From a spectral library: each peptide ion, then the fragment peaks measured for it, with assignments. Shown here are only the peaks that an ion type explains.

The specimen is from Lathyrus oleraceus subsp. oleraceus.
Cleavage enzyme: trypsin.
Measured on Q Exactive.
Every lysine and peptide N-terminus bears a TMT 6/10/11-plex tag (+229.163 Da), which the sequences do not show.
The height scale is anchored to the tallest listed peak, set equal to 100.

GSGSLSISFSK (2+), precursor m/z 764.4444
(120.081, 3%) imm F
(230.170, 100%) tag ion
(259.197, 2%) a1
(287.191, 3%) b1
(374.223, 5%) b2
(376.276, 30%) y1
(403.251, 3%) a3
(431.244, 4%) b3
(463.308, 13%) y2
(490.282, 8%) a4
(518.277, 15%) b4
(603.367, 6%) a5
(610.374, 4%) y3
(631.361, 12%) b5
(690.398, 8%) a6
(697.408, 12%) y4
(700.383, 7%) b6-H2O
(718.393, 37%) b6
(810.490, 7%) y5
(831.481, 8%) b7
(897.524, 5%) y6
(918.512, 7%) b8
(1527.879, 44%) prec
Match probability: 99%

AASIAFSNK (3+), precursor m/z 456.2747
(120.081, 100%) imm F
(207.113, 5%) int. FS-CO
(230.170, 60%) tag ion
(235.108, 2%) int. FS
(273.212, 5%) a1
(301.207, 16%) b1
(344.250, 4%) a2
(372.244, 30%) b2
(376.276, 30%) y1
(431.281, 14%) a3
(441.266, 19%) b3-H2O
(459.277, 97%) b3
(473.293, 9%) y2-NH3
(490.319, 29%) y2
(544.366, 24%) a4
(554.350, 15%) b4-H2O
(559.342, 3%) y3-H2O
(560.325, 5%) y3-NH3
(572.360, 51%) b4
(577.350, 37%) y3
(615.405, 4%) a5
(643.397, 39%) b5
(724.420, 10%) y4
Match probability: 99%

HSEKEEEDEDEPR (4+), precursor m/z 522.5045
(158.093, 11%) y1-NH3
(175.119, 21%) y1
(184.118, 12%) b1²⁺
(218.629, 8%) b2-H2O²⁺
(227.634, 13%) b2²⁺
(230.170, 89%) tag ion
(255.145, 24%) y2-NH3
(272.172, 100%) y2
(292.156, 17%) b3²⁺
(314.192, 10%) b4³⁺
(339.235, 9%) a1
(367.229, 28%) b1
(401.215, 16%) y3
(470.784, 22%) b4²⁺
(516.243, 16%) y4
(583.304, 12%) b3
Match probability: 99%

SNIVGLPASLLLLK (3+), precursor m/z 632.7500
(141.102, 6%) int. PA-CO
(169.097, 12%) int. PA
(173.129, 2%) int. SL-CO
(199.181, 5%) int. LL-CO
(201.123, 3%) int. SL
(227.176, 3%) int. LL
(228.134, 2%) int. NI
(230.170, 18%) tag ion
(238.119, 39%) int. PAS-H2O
(256.129, 16%) int. PAS
(314.208, 2%) int. SLL
(317.202, 3%) b1
(359.249, 1%) y1-NH3
(369.213, 3%) int. LPAS
(376.276, 54%) y1
(403.250, 2%) a2
(431.245, 14%) b2
(482.297, 2%) int. PASLL
(489.360, 55%) y2
(516.335, 17%) a3
(544.330, 32%) b3
(602.444, 36%) y3
(615.403, 3%) a4
(643.398, 28%) b4
(672.423, 4%) a5
(700.419, 96%) b5
(715.529, 17%) y4
(785.508, 23%) a6
(813.503, 100%) b6
(828.610, 2%) y5
(910.550, 3%) b7
(915.644, 2%) y6
(981.593, 4%) b8
(986.679, 1%) y7
(1050.616, 17%) b9-H2O
(1068.626, 7%) b9
(1083.737, 1%) y8
(1163.704, 1%) b10-H2O
(1181.711, 2%) b10
Match probability: 99%

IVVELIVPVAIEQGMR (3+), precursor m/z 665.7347
(157.134, 2%) int. AI-CO
(158.092, 3%) y1-NH3
(169.133, 20%) int. VP-CO
(175.119, 7%) y1
(185.128, 3%) int. AI
(197.128, 15%) int. VP
(229.118, 1%) int. VE
(230.170, 9%) tag ion
(240.098, 1%) int. EQ-H2O
(258.109, 1%) int. EQ
(268.166, 15%) int. PVA
(289.133, 1%) y2-NH3
(315.259, 7%) a1
(343.254, 16%) b1
(346.154, 2%) y3-NH3
(363.181, 2%) y3
(381.248, 3%) int. PVAI
(414.328, 3%) a2
(442.323, 21%) b2
(474.214, 3%) y4-NH3
(491.239, 10%) y4
(510.291, 1%) int. PVAIE
(541.391, 23%) b3
(602.273, 1%) y5-H2O
(603.258, 1%) y5-NH3
(620.283, 8%) y5
(642.440, 7%) a4
(670.433, 100%) b4
(733.367, 9%) y6
(755.524, 6%) a5
(783.518, 65%) b5
(804.404, 25%) y7
(868.607, 1%) a6
(896.602, 14%) b6
(903.473, 10%) y8
(982.520, 1%) y9-H2O
(983.502, 2%) y9-NH3
(1000.525, 49%) y9
(1099.592, 4%) y10
Match probability: 99%

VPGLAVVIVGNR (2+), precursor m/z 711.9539
(158.092, 3%) y1-NH3
(175.119, 11%) y1
(230.170, 100%) tag ion
(268.166, 10%) int. PGL
(270.181, 3%) int. AVV
(272.135, 3%) y2-NH3
(301.244, 39%) a1
(329.157, 2%) y3-NH3
(329.238, 28%) b1
(339.202, 19%) int. PGLA
(346.183, 2%) y3
(383.265, 2%) int. LAVV
(428.226, 2%) y4-NH3
(438.271, 20%) int. PGLAV
(445.252, 4%) y4
(483.313, 2%) b3
(537.339, 14%) int. PGLAVV
(558.335, 4%) y5
(596.397, 4%) b4
(657.405, 5%) y6
(667.435, 11%) b5
(756.473, 3%) y7
(766.503, 10%) b6
(827.509, 4%) y8
(865.572, 5%) b7
(997.614, 4%) y10
(1077.645, 5%) y11-NH3
(1094.668, 54%) y11
Match probability: 99%